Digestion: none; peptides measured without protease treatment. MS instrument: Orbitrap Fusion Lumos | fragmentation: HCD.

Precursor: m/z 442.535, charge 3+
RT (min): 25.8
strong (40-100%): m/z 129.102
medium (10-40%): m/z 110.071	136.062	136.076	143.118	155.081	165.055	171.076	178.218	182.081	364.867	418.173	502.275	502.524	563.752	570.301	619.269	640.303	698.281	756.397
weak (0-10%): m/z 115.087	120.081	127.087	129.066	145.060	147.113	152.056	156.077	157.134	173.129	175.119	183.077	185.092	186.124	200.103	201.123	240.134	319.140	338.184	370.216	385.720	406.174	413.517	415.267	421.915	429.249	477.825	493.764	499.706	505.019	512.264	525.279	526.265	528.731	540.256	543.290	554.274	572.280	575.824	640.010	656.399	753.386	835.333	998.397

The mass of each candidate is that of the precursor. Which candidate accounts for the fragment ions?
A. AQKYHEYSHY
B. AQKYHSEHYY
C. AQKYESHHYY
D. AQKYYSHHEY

A, AQKYHEYSHY.

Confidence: very high, 99%
Fragment matches: 182.081 (y1), 319.140 (y2), 406.174 (y3), 698.281 (y5), 835.333 (y6), 418.173 (y6(2+)), 998.397 (y7), 499.706 (y7(2+)), 563.752 (y8(2+)), 200.103 (b2), 619.269 (y9-NH3(2+)), 183.077 (b2-NH3), 110.071 (imm(H)), 136.076 (imm(Y))